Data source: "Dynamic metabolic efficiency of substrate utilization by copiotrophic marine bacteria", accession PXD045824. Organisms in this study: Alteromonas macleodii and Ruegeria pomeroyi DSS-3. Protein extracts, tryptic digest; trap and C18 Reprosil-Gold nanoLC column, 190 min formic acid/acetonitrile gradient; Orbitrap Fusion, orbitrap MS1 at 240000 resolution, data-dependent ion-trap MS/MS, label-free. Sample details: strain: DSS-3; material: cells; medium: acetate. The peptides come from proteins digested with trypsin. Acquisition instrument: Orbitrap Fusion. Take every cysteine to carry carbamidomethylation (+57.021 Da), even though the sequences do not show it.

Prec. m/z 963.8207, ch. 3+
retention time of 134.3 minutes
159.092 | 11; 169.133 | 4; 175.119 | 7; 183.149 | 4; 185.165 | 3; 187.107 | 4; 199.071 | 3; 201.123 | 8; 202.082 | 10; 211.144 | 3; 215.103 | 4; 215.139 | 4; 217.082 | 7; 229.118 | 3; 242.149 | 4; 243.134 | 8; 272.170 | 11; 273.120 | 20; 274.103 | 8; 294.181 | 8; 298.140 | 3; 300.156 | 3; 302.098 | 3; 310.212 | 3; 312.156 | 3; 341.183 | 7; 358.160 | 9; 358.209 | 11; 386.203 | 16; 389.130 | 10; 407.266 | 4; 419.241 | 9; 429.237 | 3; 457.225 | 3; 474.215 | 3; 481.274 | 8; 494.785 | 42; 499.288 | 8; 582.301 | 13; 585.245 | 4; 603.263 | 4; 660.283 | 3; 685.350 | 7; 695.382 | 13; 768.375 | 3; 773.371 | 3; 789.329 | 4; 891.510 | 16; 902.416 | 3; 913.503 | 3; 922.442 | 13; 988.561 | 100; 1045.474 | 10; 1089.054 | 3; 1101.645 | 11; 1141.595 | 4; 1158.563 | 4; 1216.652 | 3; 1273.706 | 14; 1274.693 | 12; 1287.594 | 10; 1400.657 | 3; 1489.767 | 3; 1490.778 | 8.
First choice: SGGAILGESSDALELSEGDLPPVIYFPR
Confidence: 99%
Elemental formula: C129H201N31O44
Mass error: -1.4 ppm
Backbone bonds with an ion: 18 of 27
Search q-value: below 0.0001
Organism: Ruegeria pomeroyi
Measured neutral mass: 2888.440 Da
Fragment matches:
* 175.12 = y1
* 272.17 = y2
* 419.24 = y3
* 582.30 = y4
* 695.38 = y5
* 891.51 = y7
* 988.56 = y8
* 494.79 = y8(2+)
* 1101.65 = y9
* 1273.71 = y11
* 1489.77 = y13
* 202.08 = b3
* 273.12 = b4
* 386.20 = b5
* 499.29 = b6
* 685.35 = b8
* 1045.47 = b12
* 1158.56 = b13
* 1287.59 = b14
* 481.27 = b6-H2O
* 358.21 = a5
* 183.15 = internal LP-CO
* 199.07 = internal ES-H2O
* 201.12 = internal LS
* 211.14 = internal LP
* 215.14 = internal LE-CO
* 217.08 = internal ES
* 229.12 = internal DL
* 242.15 = internal GAI
* 243.13 = internal LE
* 274.10 = internal GES
* 294.18 = internal PPV
* 300.16 = internal LGE
* 302.10 = internal EGD
* 310.21 = internal PVI
* 389.13 = internal SEGD
* 407.27 = internal LPPV